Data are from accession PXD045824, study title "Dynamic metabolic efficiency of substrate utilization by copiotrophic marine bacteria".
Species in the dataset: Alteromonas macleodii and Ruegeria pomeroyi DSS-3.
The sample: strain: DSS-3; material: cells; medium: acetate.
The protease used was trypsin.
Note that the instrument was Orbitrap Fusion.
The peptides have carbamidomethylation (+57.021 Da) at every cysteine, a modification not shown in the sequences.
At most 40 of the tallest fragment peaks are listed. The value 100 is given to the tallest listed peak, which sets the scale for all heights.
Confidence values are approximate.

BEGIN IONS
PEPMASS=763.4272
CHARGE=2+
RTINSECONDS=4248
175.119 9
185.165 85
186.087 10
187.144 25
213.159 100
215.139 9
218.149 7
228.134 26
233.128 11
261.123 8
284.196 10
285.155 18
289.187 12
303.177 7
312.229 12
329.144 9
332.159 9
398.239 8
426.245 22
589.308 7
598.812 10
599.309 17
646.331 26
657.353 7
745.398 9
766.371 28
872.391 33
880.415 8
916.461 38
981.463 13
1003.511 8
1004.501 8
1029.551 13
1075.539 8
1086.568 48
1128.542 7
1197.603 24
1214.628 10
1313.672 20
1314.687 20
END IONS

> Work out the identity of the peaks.
185.165 a2, 186.087 internal QG, 213.159 b2, 218.149 y2, 228.134 internal VQ, 285.155 internal VQG, 289.187 y3, 312.229 b3, 398.239 internal IVQG, 426.245 y4, 589.308 y5, 599.309 y12-17(2+), 646.331 y6, 657.353 y13(2+), 745.398 y7, 916.461 y9, 1029.551 y10, 1086.568 y11, 1197.603 y12-17, 1214.628 y12

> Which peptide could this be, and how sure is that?
VIVQGLGNVGYHAAK [0.99]

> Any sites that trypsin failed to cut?
Missed sites: 0.